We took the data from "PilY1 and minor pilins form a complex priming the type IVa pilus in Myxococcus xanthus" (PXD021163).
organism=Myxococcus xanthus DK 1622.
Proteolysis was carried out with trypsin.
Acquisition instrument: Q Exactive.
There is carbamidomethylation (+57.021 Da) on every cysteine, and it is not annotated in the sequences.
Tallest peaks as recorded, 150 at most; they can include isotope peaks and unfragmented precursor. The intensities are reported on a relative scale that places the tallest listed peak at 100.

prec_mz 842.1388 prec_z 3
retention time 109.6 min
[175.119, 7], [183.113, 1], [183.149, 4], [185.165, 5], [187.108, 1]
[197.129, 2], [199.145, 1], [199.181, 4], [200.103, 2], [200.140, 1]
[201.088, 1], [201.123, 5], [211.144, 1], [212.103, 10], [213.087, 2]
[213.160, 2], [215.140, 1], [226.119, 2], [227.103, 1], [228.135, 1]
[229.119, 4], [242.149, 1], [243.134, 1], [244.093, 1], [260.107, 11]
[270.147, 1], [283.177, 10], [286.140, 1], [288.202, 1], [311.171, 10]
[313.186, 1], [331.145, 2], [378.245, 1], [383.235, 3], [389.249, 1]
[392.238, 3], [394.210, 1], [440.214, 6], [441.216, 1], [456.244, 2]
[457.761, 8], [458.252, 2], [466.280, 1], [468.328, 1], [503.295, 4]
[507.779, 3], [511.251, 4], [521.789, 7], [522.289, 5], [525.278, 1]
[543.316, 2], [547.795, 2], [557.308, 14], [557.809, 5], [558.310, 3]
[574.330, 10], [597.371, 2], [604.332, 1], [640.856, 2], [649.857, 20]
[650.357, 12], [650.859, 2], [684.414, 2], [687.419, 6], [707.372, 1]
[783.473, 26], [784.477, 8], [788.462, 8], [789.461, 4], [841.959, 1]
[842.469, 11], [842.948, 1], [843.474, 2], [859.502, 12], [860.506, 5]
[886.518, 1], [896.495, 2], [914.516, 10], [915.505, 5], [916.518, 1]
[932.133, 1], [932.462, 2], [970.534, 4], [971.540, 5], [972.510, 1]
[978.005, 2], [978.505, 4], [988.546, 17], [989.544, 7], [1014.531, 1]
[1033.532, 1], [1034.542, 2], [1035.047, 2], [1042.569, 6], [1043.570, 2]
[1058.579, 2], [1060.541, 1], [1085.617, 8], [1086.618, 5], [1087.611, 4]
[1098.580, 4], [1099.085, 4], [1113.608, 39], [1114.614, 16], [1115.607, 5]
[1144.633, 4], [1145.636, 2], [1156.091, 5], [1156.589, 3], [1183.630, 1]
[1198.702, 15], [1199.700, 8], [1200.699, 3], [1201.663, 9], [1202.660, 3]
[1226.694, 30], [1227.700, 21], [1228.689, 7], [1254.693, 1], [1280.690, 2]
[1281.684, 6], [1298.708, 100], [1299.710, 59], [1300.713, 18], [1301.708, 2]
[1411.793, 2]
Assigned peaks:
1298.708  y13
1299.710  y13 isotope
1113.608  b10
1226.694  b11
783.473  b7
1227.700  b11 isotope
649.857  y13 2+
1300.713  y13 2nd isotope
988.546  y9
1114.614  b10 isotope
1198.702  a11
557.308  b10 2+
859.502  y8
650.357  y13 2+ isotope
260.107  internal MQ
914.516  b8
574.330  y5
212.103  internal PGG
311.171  internal PGGV
1201.663  y12
784.477  b7 isotope
457.761  b8 2+
1085.617  a10
788.462  y7
1199.700  a11 isotope
989.544  y9 isotope
175.119  y1
521.789  b9 2+
440.214  internal PGGVE
1042.569  b9
687.419  y6
1281.684  y13-NH3
1086.618  a10 isotope
522.289  b9 2+ isotope
201.123  internal VE-CO
860.506  y8 isotope
557.809  b10 2+ isotope
789.461  y7 isotope
511.251  internal PGGVEA
1144.633  y11
229.119  internal VE
503.295  y4
970.534  y9-H2O
183.149  internal IP-CO
383.235  b7-H2O 2+
558.310  b10 2+ 2nd isotope
1200.699  a11 2nd isotope
1202.660  y12 isotope
392.238  b7 2+
1043.570  b9 isotope
1301.708  y13 3rd isotope
331.145  internal MQA
640.856  y13-H2O 2+
650.859  y13 2+ 2nd isotope
197.129  internal TL-H2O
597.371  b5
896.495  b8-H2O
1280.690  y13-H2O
200.103  internal QA
1145.636  y11 isotope
1411.793  y14
389.249  y3
313.186  internal QAI
886.518  a8
1183.630  y12-H2O
215.140  internal TL
286.140  internal GVE
211.144  internal IP
288.202  y2
199.145  internal VV
441.216  internal PGGVE isotope
468.328  b4
187.108  internal SV
201.088  internal EA
Matches:
1. LRVVESVMQAIPGGVEATLANTLR (very high, 99%)
Modifications: none
Theoretical neutral mass: 2523.3843 Da
Error: +4.1 ppm
Share of listed intensity explained: 83%
Bond coverage: 18 of 23
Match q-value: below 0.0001
Protein match: ATP synthase subunit delta (atpH, Q1CWT4)
Residues: 59-82
Organism: Myxococcus xanthus
Precursor neutral mass: 2523.395 Da